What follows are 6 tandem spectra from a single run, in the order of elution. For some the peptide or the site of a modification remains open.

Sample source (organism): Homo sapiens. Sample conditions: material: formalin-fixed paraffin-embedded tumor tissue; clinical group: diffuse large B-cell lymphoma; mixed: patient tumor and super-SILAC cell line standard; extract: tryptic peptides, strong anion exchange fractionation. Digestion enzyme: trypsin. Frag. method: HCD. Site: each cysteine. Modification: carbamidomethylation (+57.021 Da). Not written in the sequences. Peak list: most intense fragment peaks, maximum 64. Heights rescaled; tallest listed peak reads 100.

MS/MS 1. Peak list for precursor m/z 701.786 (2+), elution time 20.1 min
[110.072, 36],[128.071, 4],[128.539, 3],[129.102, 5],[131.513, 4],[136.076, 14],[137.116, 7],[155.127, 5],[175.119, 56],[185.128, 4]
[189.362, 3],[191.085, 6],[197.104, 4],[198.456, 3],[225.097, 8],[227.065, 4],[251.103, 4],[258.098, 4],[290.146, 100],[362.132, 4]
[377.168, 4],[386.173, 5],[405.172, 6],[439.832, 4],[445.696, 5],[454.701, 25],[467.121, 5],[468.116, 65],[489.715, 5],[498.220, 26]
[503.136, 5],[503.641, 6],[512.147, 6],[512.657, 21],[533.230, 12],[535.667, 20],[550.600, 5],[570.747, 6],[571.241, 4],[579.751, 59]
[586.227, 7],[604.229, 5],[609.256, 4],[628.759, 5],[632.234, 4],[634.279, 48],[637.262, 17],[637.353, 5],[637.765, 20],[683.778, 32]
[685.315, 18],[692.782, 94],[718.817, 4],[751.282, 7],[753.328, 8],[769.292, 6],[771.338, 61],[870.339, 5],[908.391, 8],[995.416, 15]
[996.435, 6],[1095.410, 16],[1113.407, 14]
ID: EN[Deamidated]YSHHTQDDR [firm, 99%]
What each peak is:
[110.072, 36] "Imm-H",[128.071, 4] "none",[128.539, 3] "none",[129.102, 5] "none",[131.513, 4] "none",[136.076, 14] "Imm-Y",[137.116, 7] "none",[155.127, 5] "none",[175.119, 56] "y(1)",[185.128, 4] "none"
[189.362, 3] "none",[191.085, 6] "none",[197.104, 4] "internal SH-CO",[198.456, 3] "none",[225.097, 8] "internal SH",[227.065, 4] "b(2)-H2O",[251.103, 4] "internal YS",[258.098, 4] "none",[290.146, 100] "y(2)",[362.132, 4] "none"
[377.168, 4] "y(6)-H2O++",[386.173, 5] "y(6)++",[405.172, 6] "y(3)",[439.832, 4] "none",[445.696, 5] "y(7)-H2O++",[454.701, 25] "y(7)++",[467.121, 5] "none",[468.116, 65] "none",[489.715, 5] "none",[498.220, 26] "y(8)++"
[503.136, 5] "none",[503.641, 6] "none",[512.147, 6] "none",[512.657, 21] "none",[533.230, 12] "y(4)",[535.667, 20] "none",[550.600, 5] "none",[570.747, 6] "y(9)-H2O++",[571.241, 4] "y(9)-NH3++",[579.751, 59] "y(9)++"
[586.227, 7] "none",[604.229, 5] "none",[609.256, 4] "none",[628.759, 5] "y(10)-NH3++",[632.234, 4] "b(5)",[634.279, 48] "y(5)",[637.262, 17] "y(10)++",[637.353, 5] "none",[637.765, 20] "y(10)++ iso1",[683.778, 32] "none"
[685.315, 18] "none",[692.782, 94] "p-H2O++",[718.817, 4] "none",[751.282, 7] "b(6)-H2O",[753.328, 8] "y(6)-H2O",[769.292, 6] "b(6)",[771.338, 61] "y(6)",[870.339, 5] "b(7)",[908.391, 8] "y(7)",[995.416, 15] "y(8)"
[996.435, 6] "none",[1095.410, 16] "b(9)-H2O",[1113.407, 14] "b(9)"

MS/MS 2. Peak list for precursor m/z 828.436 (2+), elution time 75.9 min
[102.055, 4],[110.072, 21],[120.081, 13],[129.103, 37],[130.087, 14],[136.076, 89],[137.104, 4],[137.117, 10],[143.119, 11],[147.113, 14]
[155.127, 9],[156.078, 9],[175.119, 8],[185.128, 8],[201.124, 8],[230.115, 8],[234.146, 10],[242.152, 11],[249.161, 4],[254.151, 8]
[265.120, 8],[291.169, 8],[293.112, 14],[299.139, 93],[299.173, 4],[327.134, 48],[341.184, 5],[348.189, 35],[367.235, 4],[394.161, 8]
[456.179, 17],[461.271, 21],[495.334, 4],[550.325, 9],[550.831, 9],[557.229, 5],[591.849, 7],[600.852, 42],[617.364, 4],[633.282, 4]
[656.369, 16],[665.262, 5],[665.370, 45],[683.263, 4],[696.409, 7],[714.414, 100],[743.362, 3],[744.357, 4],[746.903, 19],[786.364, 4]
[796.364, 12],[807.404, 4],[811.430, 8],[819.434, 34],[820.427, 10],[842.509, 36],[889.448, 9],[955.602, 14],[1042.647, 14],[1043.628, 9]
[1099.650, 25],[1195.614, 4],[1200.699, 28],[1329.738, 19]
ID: YYETGSIKPGVIGGSK [firm, 99%]
What each peak is:
[102.055, 4] "Imm-E",[110.072, 21] "none",[120.081, 13] "none",[129.103, 37] "y(1)-H2O",[130.087, 14] "y(1)-NH3",[136.076, 89] "Imm-Y",[137.104, 4] "none",[137.117, 10] "none",[143.119, 11] "none",[147.113, 14] "y(1)"
[155.127, 9] "none",[156.078, 9] "none",[175.119, 8] "none",[185.128, 8] "none",[201.124, 8] "internal SI",[230.115, 8] "none",[234.146, 10] "y(2)",[242.152, 11] "none",[249.161, 4] "none",[254.151, 8] "internal PGV"
[265.120, 8] "internal YE-CO",[291.169, 8] "y(3)",[293.112, 14] "internal YE",[299.139, 93] "a(2)",[299.173, 4] "none",[327.134, 48] "b(2)",[341.184, 5] "none",[348.189, 35] "y(4)",[367.235, 4] "internal PGVI",[394.161, 8] "internal YET"
[456.179, 17] "b(3)",[461.271, 21] "y(5)",[495.334, 4] "none",[550.325, 9] "y(12)++",[550.831, 9] "y(12)++ iso1",[557.229, 5] "b(4)",[591.849, 7] "y(13)-H2O++",[600.852, 42] "y(13)++",[617.364, 4] "y(7)",[633.282, 4] "none"
[656.369, 16] "y(14)-H2O++",[665.262, 5] "none",[665.370, 45] "y(14)++",[683.263, 4] "b(6)-H2O",[696.409, 7] "y(8)-H2O",[714.414, 100] "y(8)",[743.362, 3] "none",[744.357, 4] "none",[746.903, 19] "y(15)++",[786.364, 4] "none"
[796.364, 12] "b(7)-H2O",[807.404, 4] "none",[811.430, 8] "none",[819.434, 34] "p-H2O++",[820.427, 10] "none",[842.509, 36] "y(9)",[889.448, 9] "none",[955.602, 14] "y(10)",[1042.647, 14] "none",[1043.628, 9] "none"
[1099.650, 25] "y(12)",[1195.614, 4] "b(11)",[1200.699, 28] "y(13)",[1329.738, 19] "y(14)"

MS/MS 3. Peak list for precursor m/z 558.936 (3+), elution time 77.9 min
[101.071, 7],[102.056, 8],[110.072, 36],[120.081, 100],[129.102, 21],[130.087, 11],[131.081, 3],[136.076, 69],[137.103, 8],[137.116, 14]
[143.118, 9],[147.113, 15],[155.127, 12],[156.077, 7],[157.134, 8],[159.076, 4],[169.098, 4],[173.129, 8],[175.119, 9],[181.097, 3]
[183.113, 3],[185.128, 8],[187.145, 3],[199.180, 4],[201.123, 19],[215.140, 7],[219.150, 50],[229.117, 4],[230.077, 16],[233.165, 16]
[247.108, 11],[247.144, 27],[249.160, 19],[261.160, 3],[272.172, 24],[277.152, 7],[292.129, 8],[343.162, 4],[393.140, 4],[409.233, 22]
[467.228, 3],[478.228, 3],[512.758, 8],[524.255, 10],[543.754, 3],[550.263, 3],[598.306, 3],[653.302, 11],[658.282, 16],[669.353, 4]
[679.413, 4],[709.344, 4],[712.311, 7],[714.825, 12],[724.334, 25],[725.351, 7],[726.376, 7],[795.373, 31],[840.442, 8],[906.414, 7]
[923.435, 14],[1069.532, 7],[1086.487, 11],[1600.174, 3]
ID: VFLN[Deamidated]NYQAAEDHPR [tentative, 55%]; else VFLNN[Deamidated]YQAAEDHPR [tentative, 45%]
Too few site-determining ions to place the modification firmly.
What each peak is (first sequence):
[101.071, 7] "Imm-Q",[102.056, 8] "Imm-E",[110.072, 36] "Imm-H",[120.081, 100] "Imm-F",[129.102, 21] "none",[130.087, 11] "none",[131.081, 3] "none",[136.076, 69] "Imm-Y",[137.103, 8] "none",[137.116, 14] "none"
[143.118, 9] "none",[147.113, 15] "none",[155.127, 12] "none",[156.077, 7] "none",[157.134, 8] "none",[159.076, 4] "none",[169.098, 4] "none",[173.129, 8] "none",[175.119, 9] "y(1)",[181.097, 3] "none"
[183.113, 3] "none",[185.128, 8] "none",[187.145, 3] "none",[199.180, 4] "none",[201.123, 19] "internal LN[Deamidated]-CO",[215.140, 7] "none",[219.150, 50] "a(2)",[229.117, 4] "internal LN[Deamidated]",[230.077, 16] "internal N[Deamidated]N",[233.165, 16] "internal FL-CO"
[247.108, 11] "none",[247.144, 27] "b(2)",[249.160, 19] "none",[261.160, 3] "internal FL",[272.172, 24] "y(2)",[277.152, 7] "none",[292.129, 8] "internal YQ",[343.162, 4] "internal LN[Deamidated]N",[393.140, 4] "internal N[Deamidated]NY",[409.233, 22] "y(3)"
[467.228, 3] "none",[478.228, 3] "none",[512.758, 8] "none",[524.255, 10] "y(4)",[543.754, 3] "y(9)++",[550.263, 3] "none",[598.306, 3] "none",[653.302, 11] "y(5)",[658.282, 16] "y(11)++",[669.353, 4] "none"
[679.413, 4] "none",[709.344, 4] "none",[712.311, 7] "none",[714.825, 12] "y(12)++",[724.334, 25] "y(6)",[725.351, 7] "none",[726.376, 7] "none",[795.373, 31] "y(7)",[840.442, 8] "none",[906.414, 7] "y(8)-NH3"
[923.435, 14] "y(8)",[1069.532, 7] "none",[1086.487, 11] "y(9)",[1600.174, 3] "none"

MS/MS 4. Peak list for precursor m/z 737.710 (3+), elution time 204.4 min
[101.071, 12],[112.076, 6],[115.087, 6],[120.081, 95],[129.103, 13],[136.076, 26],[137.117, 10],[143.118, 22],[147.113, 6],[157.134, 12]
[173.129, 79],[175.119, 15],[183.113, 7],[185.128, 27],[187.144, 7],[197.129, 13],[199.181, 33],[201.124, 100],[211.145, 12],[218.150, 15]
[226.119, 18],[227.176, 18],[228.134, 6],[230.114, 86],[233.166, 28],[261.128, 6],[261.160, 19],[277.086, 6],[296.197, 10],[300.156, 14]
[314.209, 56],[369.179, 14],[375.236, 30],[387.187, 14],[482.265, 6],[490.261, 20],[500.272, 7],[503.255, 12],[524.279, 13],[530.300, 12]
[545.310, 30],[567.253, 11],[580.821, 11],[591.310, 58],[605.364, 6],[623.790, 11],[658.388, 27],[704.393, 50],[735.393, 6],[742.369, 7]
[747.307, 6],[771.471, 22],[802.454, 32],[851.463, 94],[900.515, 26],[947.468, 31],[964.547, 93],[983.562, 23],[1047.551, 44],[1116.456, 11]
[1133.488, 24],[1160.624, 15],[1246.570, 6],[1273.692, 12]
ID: IADSIGCSTNNILFLTDVTR picked at isotope +1 [good, 90%]
What each peak is:
[101.071, 12] "none",[112.076, 6] "none",[115.087, 6] "none",[120.081, 95] "Imm-F",[129.103, 13] "none",[136.076, 26] "none",[137.117, 10] "none",[143.118, 22] "none",[147.113, 6] "none",[157.134, 12] "a(2)"
[173.129, 79] "none",[175.119, 15] "y(1)",[183.113, 7] "none",[185.128, 27] "b(2)",[187.144, 7] "none",[197.129, 13] "none",[199.181, 33] "none",[201.124, 100] "none",[211.145, 12] "none",[218.150, 15] "none"
[226.119, 18] "none",[227.176, 18] "none",[228.134, 6] "none",[230.114, 86] "none",[233.166, 28] "none",[261.128, 6] "none",[261.160, 19] "none",[277.086, 6] "none",[296.197, 10] "none",[300.156, 14] "b(3)"
[314.209, 56] "none",[369.179, 14] "b(4)-H2O",[375.236, 30] "y(3)",[387.187, 14] "b(4)",[482.265, 6] "b(5)-H2O",[490.261, 20] "y(4)",[500.272, 7] "b(5)",[503.255, 12] "none",[524.279, 13] "none",[530.300, 12] "none"
[545.310, 30] "none",[567.253, 11] "none",[580.821, 11] "none",[591.310, 58] "y(5)",[605.364, 6] "none",[623.790, 11] "none",[658.388, 27] "none",[704.393, 50] "y(6)",[735.393, 6] "none",[742.369, 7] "none"
[747.307, 6] "none",[771.471, 22] "none",[802.454, 32] "none",[851.463, 94] "y(7)",[900.515, 26] "none",[947.468, 31] "y(17)-NH3++",[964.547, 93] "y(8)",[983.562, 23] "none",[1047.551, 44] "none",[1116.456, 11] "b(11)-NH3"
[1133.488, 24] "b(11)",[1160.624, 15] "none",[1246.570, 6] "b(12)",[1273.692, 12] "none"

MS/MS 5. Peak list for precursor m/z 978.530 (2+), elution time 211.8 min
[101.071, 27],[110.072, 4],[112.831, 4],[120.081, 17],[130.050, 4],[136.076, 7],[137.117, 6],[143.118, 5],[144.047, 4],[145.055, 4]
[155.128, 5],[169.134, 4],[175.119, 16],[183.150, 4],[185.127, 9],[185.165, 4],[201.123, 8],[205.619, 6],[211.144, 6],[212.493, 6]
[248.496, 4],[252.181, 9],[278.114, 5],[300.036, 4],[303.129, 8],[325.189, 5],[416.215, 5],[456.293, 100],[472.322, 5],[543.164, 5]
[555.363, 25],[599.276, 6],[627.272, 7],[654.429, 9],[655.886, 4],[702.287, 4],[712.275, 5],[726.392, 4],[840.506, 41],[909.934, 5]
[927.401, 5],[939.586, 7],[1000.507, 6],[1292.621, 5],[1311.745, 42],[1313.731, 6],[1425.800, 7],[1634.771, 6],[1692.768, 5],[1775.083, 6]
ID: SSQLNNPQFVWVVPALR picked at isotope +1 [good, 85%]
What each peak is:
[101.071, 27] "Imm-Q",[110.072, 4] "none",[112.831, 4] "none",[120.081, 17] "Imm-F",[130.050, 4] "none",[136.076, 7] "none",[137.117, 6] "none",[143.118, 5] "none",[144.047, 4] "none",[145.055, 4] "none"
[155.128, 5] "none",[169.134, 4] "none",[175.119, 16] "y(1)",[183.150, 4] "none",[185.127, 9] "internal AL",[185.165, 4] "none",[201.123, 8] "none",[205.619, 6] "none",[211.144, 6] "none",[212.493, 6] "none"
[248.496, 4] "none",[252.181, 9] "none",[278.114, 5] "none",[300.036, 4] "none",[303.129, 8] "b(3)",[325.189, 5] "none",[416.215, 5] "b(4)",[456.293, 100] "y(4)",[472.322, 5] "none",[543.164, 5] "none"
[555.363, 25] "y(5)",[599.276, 6] "none",[627.272, 7] "b(6)-NH3",[654.429, 9] "y(6)",[655.886, 4] "none",[702.287, 4] "none",[712.275, 5] "none",[726.392, 4] "none",[840.506, 41] "y(7)",[909.934, 5] "none"
[927.401, 5] "none",[939.586, 7] "y(8)",[1000.507, 6] "none",[1292.621, 5] "none",[1311.745, 42] "y(11)",[1313.731, 6] "none",[1425.800, 7] "y(12)",[1634.771, 6] "none",[1692.768, 5] "none",[1775.083, 6] "none"

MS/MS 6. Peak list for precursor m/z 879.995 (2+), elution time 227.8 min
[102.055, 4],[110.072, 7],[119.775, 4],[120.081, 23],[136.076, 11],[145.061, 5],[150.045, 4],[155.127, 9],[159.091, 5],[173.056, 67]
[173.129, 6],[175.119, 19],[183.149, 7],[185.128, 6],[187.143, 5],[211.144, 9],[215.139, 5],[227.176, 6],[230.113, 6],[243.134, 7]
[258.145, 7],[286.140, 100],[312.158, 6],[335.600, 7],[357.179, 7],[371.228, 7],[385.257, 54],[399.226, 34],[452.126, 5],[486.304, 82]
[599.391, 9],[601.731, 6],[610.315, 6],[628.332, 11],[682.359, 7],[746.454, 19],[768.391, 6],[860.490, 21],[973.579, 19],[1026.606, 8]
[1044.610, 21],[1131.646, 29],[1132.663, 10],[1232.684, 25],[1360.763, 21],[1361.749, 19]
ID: [Carbamyl]-ELIQTSALNFLTPLR [firm, 99%]
What each peak is:
[102.055, 4] "Imm-E",[110.072, 7] "none",[119.775, 4] "none",[120.081, 23] "Imm-F",[136.076, 11] "none",[145.061, 5] "a(1)",[150.045, 4] "none",[155.127, 9] "none",[159.091, 5] "none",[173.056, 67] "b(1)"
[173.129, 6] "none",[175.119, 19] "y(1)",[183.149, 7] "internal PL-CO",[185.128, 6] "internal AL",[187.143, 5] "internal LT-CO",[211.144, 9] "internal PL",[215.139, 5] "internal LT",[227.176, 6] "internal LI",[230.113, 6] "internal QT",[243.134, 7] "none"
[258.145, 7] "a(2)",[286.140, 100] "b(2)",[312.158, 6] "none",[335.600, 7] "none",[357.179, 7] "none",[371.228, 7] "a(3)",[385.257, 54] "y(3)",[399.226, 34] "b(3)",[452.126, 5] "none",[486.304, 82] "y(4)"
[599.391, 9] "y(5)",[601.731, 6] "none",[610.315, 6] "b(5)-H2O",[628.332, 11] "b(5)",[682.359, 7] "none",[746.454, 19] "y(6)",[768.391, 6] "b(7)-H2O",[860.490, 21] "y(7)",[973.579, 19] "y(8)",[1026.606, 8] "y(9)-H2O"
[1044.610, 21] "y(9)",[1131.646, 29] "y(10)",[1132.663, 10] "none",[1232.684, 25] "y(11)",[1360.763, 21] "y(12)",[1361.749, 19] "none"